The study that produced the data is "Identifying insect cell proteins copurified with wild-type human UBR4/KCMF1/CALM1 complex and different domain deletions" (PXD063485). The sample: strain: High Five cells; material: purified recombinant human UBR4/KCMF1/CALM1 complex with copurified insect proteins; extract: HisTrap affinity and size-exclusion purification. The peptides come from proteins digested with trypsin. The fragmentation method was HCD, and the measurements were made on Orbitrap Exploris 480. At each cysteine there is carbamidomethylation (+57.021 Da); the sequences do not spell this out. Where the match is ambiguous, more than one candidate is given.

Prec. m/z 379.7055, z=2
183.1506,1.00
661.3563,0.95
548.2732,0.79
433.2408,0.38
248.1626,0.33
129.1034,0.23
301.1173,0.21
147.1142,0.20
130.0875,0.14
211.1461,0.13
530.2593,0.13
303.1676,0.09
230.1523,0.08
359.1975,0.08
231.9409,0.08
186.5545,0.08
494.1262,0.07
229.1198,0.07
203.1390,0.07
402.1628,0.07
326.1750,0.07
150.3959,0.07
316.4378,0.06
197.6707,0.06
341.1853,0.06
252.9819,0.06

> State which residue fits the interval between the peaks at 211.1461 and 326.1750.
A difference of 115.0289 is observed; it matches aspartate (D), residue mass 115.0269.

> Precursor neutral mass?
757.396 Da, calculated as (m/z − 1.00728) × 2.

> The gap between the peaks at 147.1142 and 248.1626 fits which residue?
That is a gap of 101.0484, so it matches threonine (T) (residue mass 101.0477).

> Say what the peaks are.
129.1034 = y1-H2O | 130.0875 = y1-NH3 | 147.1142 = y1 | 183.1506 = a2 | 211.1461 = b2 | 229.1198 = internal LD | 230.1523 = y2-H2O | 248.1626 = y2 | 301.1173 = internal DGQ | 326.1750 = b3 | 359.1975 = y3-NH3 | 402.1628 = internal DGQT | 433.2408 = y4 | 530.2593 = y5-H2O | 548.2732 = y5 | 661.3563 = y6

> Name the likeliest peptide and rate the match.
PLDGQTK
Match confidence: firm

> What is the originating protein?
Succinate dehydrogenase [ubiquinone] flavoprotein subunit, mitochondrial (LOC113493067, A0A7E5VEH7), residues 601 to 607.